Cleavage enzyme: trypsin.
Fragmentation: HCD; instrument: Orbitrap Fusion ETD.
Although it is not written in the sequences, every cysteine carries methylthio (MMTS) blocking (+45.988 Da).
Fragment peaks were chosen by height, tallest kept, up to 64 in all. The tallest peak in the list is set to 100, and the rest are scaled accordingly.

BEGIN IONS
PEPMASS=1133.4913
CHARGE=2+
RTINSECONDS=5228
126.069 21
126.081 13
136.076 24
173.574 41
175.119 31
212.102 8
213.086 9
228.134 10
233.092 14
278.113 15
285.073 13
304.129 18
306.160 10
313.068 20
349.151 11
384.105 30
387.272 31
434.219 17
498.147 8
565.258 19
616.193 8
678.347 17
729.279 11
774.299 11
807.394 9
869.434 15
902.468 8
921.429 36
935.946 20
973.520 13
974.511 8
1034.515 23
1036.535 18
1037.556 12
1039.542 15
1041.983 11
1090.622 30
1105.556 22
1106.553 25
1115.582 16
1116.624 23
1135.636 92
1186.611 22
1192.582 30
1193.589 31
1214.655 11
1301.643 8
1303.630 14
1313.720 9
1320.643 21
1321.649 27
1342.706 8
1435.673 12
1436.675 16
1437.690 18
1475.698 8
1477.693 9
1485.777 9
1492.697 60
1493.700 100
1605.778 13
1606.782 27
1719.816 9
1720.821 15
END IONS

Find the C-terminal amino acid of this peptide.
R = arginine.

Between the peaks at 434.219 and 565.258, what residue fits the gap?
Difference 131.039, in line with methionine (M) (residue mass 131.040).

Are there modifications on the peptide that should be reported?
No modifications to list.

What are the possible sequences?
YCAYNIGDQSAINELMQMR 99%

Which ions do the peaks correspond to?
immonium Y = 136.076, y1 = 175.119, a2 = 285.073, y2 = 306.160, b2 = 313.068, int AYN = 349.151, b3 = 384.105, y3 = 434.219, int CAYN = 498.147, y4 = 565.258, y5 = 678.347, b6 = 774.299, y6 = 807.394, y7 = 921.429, y8 = 1034.515, y9 = 1105.556, y9 13C = 1106.553, y10 = 1192.582, y10 13C = 1193.589, y11-NH3 = 1303.630, y11 = 1320.643, y11 13C = 1321.649, y12 = 1435.673, y12 13C = 1436.675, y12 13C2 = 1437.690, y13 = 1492.697, y13 13C = 1493.700, y14 = 1605.778, y15 = 1719.816, y15 13C = 1720.821

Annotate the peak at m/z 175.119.
At m/z 175.119 the ion is y1, which denotes the last residue (R), charge 1+.

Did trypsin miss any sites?
Count: 0.

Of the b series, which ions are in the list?
b2, b3 and b6.

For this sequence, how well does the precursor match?
The m/z should be 1133.4916 in theory, so the error is -0.3 ppm.